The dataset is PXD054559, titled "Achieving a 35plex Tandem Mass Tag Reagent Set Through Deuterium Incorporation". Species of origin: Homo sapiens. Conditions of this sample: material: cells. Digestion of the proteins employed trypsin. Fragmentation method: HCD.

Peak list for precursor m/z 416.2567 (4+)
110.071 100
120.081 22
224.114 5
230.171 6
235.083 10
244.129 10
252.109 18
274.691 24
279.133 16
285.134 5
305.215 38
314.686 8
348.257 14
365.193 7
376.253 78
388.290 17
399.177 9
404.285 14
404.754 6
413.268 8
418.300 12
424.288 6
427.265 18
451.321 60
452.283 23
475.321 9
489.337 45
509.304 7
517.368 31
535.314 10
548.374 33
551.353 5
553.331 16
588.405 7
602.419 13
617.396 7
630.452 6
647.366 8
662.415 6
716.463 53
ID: [TMTpro]-AIINHFNPK[TMTpro], 99%
PTMs: a TMTpro tag on the N-terminus and a TMTpro tag on K9; Elemental formula: C65[13C]14H126N16[15N]4O18; Theoretical neutral mass: 1660.9910 Da; Precursor error: +4.0 ppm; Intensity explained: 69%; Cleavages seen: 8 of 8; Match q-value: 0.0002; From protein: Armadillo-like helical domain-containing protein 3 (ARMH3, Q5T2E6); Organism: Homo sapiens; Order taken from the database: none
Peak assignments:
110.07	Imm-H
376.25	b1
451.32	y1
716.46	b4
489.34	b2
305.22	cleaved tag
548.37	y2
274.69	y2++
120.08	Imm-F
252.11	internal-NH
427.27	b5++
348.26	a1
602.42	b3
399.18	internal-NHF
365.19	internal-INH
662.42	y3
224.11	internal-NH-CO
285.13	internal-HF